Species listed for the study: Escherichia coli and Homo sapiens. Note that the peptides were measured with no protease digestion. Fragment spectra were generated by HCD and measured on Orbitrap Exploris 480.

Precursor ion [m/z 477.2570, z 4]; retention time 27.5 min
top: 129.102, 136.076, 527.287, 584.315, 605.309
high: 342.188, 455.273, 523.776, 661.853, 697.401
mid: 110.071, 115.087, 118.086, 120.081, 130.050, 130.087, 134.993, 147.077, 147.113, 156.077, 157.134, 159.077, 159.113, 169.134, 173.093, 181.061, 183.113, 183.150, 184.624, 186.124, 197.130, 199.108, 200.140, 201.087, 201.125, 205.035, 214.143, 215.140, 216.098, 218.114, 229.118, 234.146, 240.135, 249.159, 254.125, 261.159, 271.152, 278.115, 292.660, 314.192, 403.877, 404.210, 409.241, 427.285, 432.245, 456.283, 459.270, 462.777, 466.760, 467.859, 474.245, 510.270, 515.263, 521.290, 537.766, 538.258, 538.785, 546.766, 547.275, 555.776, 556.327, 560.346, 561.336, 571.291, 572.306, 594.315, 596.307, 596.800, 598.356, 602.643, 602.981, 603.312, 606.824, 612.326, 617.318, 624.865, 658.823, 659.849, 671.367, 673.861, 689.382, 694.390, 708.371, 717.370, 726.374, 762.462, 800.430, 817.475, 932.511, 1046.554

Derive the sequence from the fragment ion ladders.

The neutral mass calculated from the precursor m/z 477.2570 and charge 4+ is 1904.999 Da.

Reading from the C-terminal end, the y series starts at water plus a proton (19.018):
y1 118.086: +99.068 = V
y(n) 432.245: +314.159 = a gap that may be K + W (this step gives no order)
y(n) 560.346: +128.101 = K
y(n) 689.382: +129.036 = E
y(n) 817.475: +128.093 = K
y(n) 932.511: +115.036 = D
y(n) 1046.554: +114.043 = N
Going from the last y ion to the whole peptide (MH+): 859.45 = residues not identified by this step

Take a proton (1.007) as the start and read the b series from the N-terminus:
b2 271.152: +270.145 = a gap that may be N + R (this step gives no order)
b3 342.188: +71.036 = A
b4 455.273: +113.085 = L/I
b5 584.315: +129.042 = E
b6 697.401: +113.086 = L/I

Given the precursor mass, the b ion at 697.401 and the y ion at 1046.554 break bonds that are 163.06 apart: Y

So far the sequence reads {270.145}ALELYNDKEK{314.159}V, with masses in place of the unread parts. Mass does not tell L from I, so L stands for either.

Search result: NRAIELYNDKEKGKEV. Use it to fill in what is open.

270.145 = NR (calculated 270.144)
314.159 = GKE (calculated 314.159)
Its calculated mass is 1904.996 Da, and the precursor gives 1904.999.

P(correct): 0.99
Explained peaks:
118.086	y1
136.076	imm Y
186.124	int KG
229.118	y2-18
254.125	b2-17
271.152	b2
278.115	int YN
292.660	b5(2+)
314.192	a3
342.188	b3
403.877	y10(3+)
404.210	y10(3+) M+1
409.241	y7(2+)
432.245	y4
455.273	b4
466.760	y8(2+)
515.263	y9-17(2+)
523.776	y9(2+)
560.346	y5
584.315	b5
596.307	y10-18(2+)
596.800	y10-17(2+)
605.309	y10(2+)
661.853	y11(2+)
671.367	y6-18
689.382	y6
697.401	b6
717.370	y12-18(2+)
726.374	y12(2+)
817.475	y7
932.511	y8
1046.554	y9